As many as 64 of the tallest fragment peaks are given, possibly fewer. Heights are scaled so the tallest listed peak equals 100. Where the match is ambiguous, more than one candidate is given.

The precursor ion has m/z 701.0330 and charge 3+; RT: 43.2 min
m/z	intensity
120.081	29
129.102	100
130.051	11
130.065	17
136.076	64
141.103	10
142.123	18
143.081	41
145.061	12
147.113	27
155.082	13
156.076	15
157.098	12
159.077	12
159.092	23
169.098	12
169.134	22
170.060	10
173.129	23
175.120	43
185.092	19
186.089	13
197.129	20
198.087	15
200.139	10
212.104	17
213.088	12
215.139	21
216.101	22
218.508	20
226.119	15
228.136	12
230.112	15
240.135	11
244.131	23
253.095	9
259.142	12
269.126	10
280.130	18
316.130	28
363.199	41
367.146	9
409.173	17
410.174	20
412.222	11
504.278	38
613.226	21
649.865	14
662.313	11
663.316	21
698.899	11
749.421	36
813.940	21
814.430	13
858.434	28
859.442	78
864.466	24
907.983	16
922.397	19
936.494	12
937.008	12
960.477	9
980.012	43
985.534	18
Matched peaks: y1 +R at 175.12; y4 +EVT at 504.28; y9 at 985.53; y13^2 at 698.90; y14^2 +T at 749.42; y15^2 +E at 813.94; y16^2 +T at 864.47; y17^2 +S at 907.98; y18^2 +G at 936.49; y19^2 +S at 980.01; b2 +AA at 143.08; b3 +S at 230.11; b11 at 960.48; y2-17 at 259.14; y4-17^2 at 244.13; b3-18 at 212.10; b4-18 at 269.13
Likeliest peptide: AASGSTETVGVRPVAVDEVTR - 99%
PTMs: none
Calculated monoisotopic mass: 2100.0811 Da
Explained intensity: 28%
Bond coverage: 11 of 20
Protein match: Lipoyl synthase, mitochondrial (NFIA_070700, A1D855)
Order not fixed by the main ion series: V9-V11, P13-D17, E18-T20

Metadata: Recorded for this sample: material: conidial surface peptides (trypsin shaving); medium: potato dextrose agar. Enzyme: trypsin. Mass spectrometer used: Q Exactive HF.